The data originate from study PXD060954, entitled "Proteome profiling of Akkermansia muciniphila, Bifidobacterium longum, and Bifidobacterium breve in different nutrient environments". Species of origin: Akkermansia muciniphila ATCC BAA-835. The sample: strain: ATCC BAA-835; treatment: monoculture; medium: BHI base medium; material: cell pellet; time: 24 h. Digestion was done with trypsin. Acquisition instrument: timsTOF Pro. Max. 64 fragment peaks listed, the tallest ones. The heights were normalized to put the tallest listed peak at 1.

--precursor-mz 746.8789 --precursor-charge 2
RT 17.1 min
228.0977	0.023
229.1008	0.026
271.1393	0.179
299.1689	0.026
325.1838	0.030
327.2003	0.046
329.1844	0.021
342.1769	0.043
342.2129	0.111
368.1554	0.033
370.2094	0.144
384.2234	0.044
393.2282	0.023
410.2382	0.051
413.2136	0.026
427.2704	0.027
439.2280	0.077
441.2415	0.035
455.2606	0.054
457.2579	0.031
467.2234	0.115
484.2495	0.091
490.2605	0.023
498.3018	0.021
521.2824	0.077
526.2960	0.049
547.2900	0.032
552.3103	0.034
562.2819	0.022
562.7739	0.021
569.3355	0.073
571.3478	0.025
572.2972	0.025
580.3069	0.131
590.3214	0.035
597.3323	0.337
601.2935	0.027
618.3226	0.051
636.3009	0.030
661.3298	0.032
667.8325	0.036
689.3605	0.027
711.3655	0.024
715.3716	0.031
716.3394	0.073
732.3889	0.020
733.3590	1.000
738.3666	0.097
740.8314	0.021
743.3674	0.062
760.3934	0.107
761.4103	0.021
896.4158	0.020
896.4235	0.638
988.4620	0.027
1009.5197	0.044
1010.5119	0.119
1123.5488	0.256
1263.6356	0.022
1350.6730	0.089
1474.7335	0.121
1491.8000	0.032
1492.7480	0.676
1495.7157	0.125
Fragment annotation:
mz,ion
733.36,y7
1492.75,parent
896.42,y8
597.33,b7
1123.55,y10
271.14,b4
370.21,b5
580.31,b7-NH3
467.22,b6-NH3
342.21,a5
760.39,b8
738.37,parent-NH3++
484.25,b6
1350.67,y13
521.28,y5
569.34,a7
716.34,y7-NH3
743.37,b8-NH3
327.20,int(VNI)
1009.52,y9
384.22,int(GVNI)
342.18,int(AGVN)
636.30,y6
299.17,int(AAGV)
711.37,y14++
393.23,y3
562.28,y10++
Peptide: AAAGVNIYPDGAAFR
Assignment confidence: firm, 99%
Mods: none; Formula: C67H101N19O20; Mass error: -2.5 ppm; Explained intensity: 76%; Cleavages seen: 10 of 14; Protein match: Histidinol-phosphate aminotransferase (hisC, B2UPR9); Observed mass: 1491.743 Da; Stretches of unproven order: A3-G4, G11-A12, A13-R15